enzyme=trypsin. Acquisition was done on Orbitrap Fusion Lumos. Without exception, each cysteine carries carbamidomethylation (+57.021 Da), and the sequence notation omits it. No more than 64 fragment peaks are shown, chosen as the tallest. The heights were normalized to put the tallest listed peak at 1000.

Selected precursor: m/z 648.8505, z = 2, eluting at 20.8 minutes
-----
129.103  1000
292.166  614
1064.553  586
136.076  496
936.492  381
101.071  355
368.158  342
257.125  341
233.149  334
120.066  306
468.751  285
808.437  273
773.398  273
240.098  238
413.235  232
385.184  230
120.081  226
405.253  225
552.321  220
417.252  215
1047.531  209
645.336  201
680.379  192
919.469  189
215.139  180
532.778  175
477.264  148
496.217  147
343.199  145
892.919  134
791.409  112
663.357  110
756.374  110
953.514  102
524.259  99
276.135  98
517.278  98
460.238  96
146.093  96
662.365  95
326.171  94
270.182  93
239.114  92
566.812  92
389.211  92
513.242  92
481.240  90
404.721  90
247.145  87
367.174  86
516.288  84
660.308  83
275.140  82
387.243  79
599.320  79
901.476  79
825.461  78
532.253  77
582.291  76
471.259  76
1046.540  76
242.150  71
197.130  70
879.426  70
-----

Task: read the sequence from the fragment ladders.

The uncharged mass of the precursor at m/z 648.8505 (2+) is 1295.686 Da.

b ions read from the N-terminal end; the starting point is a proton (1.007):
b2 292.166: +291.159 = a gap, perhaps K + Y
b3 405.253: +113.087 = L/I
b4 552.321: +147.068 = F
b5 680.379: +128.058 = Q
b6 808.437: +128.058 = Q
b7 936.492: +128.055 = Q
b8 1064.553: +128.061 = Q
Between the last b ion and the whole peptide (MH+ - H2O): 214.13 = a gap, perhaps L/I + T

Reading, N- to C-terminus: {291.159}LFQQQQ{214.13} (unresolved stretches are given as masses). I and L are not distinguished.

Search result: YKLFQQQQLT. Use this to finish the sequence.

YK accounts for the 291.159 gap (calc. 291.158).
LT accounts for the 214.13 gap (calc. 214.132).
Its calculated mass is 1295.687 Da, and the precursor gives 1295.686.

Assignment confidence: high
Peak labels: 120.066 [y1]; 233.149 [y2]; 292.166 [b2]; 405.253 [b3]; 552.321 [b4]; 680.379 [b5]; 808.437 [b6]; 404.721 [b6++]; 936.492 [b7]; 468.751 [b7++]; 1064.553 [b8]; 532.778 [b8++]; 215.139 [y2-H2O]; 343.199 [y3-H2O]; 471.259 [y4-H2O]; 599.320 [y5-H2O]; 275.140 [b2-NH3]; 387.243 [b3-H2O]; 662.365 [b5-H2O]; 663.357 [b5-NH3]; 791.409 [b6-NH3]; 919.469 [b7-NH3]; 460.238 [b7-NH3++]; 1046.540 [b8-H2O]; 1047.531 [b8-NH3]; 524.259 [b8-NH3++]; 242.150 [internal QL]; 257.125 [internal QQ]; 276.135 [internal FQ]; 385.184 [internal QQQ]; 513.242 [internal QQQQ]; 517.278 [internal LFQQ]; 532.253 [internal FQQQ]; 101.071 [imm. Q]; 120.081 [imm. F]; 136.076 [imm. Y]